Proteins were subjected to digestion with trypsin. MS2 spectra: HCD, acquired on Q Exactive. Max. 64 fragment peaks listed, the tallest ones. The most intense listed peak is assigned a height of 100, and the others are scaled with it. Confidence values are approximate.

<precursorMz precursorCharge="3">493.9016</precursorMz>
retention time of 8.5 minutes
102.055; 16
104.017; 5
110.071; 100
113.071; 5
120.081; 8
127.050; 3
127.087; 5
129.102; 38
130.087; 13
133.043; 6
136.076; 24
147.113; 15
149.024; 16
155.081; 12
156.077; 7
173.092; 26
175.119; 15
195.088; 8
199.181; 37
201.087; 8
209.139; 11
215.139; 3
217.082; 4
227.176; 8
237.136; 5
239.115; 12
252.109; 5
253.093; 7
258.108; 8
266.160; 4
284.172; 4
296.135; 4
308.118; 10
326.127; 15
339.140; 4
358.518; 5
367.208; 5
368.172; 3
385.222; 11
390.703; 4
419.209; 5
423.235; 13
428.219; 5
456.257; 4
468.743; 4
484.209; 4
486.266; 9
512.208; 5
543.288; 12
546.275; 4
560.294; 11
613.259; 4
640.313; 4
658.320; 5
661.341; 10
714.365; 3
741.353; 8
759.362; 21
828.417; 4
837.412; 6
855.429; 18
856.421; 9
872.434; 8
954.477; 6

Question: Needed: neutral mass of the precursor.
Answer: 1478.683 Da, where the mass equals 3 times (m/z − 1.00728).

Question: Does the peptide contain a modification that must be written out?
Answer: Modifications to report: none.

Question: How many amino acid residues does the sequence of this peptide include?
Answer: Residues: 13.

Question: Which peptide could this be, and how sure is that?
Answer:
1. AEGMHVGHTHTFR: confident

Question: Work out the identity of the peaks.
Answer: Imm-E = 102.06, Imm-H = 110.07, Imm-F = 120.08, a2 = 173.09, y1 = 175.12, b2 = 201.09, b3 = 258.11, int GHT = 296.14, int GMH = 326.13, int MHV = 368.17, y6-H2O^2 = 390.70, y7-H2O^2 = 419.21, y3 = 423.24, y7^2 = 428.22, y8-H2O^2 = 468.74, y9^2 = 546.28, y4 = 560.29, y11^2 = 640.31, y5 = 661.34, y7-H2O = 837.41, y7 = 855.43

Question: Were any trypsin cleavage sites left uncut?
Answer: Zero missed sites.

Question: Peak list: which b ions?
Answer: b2 and b3.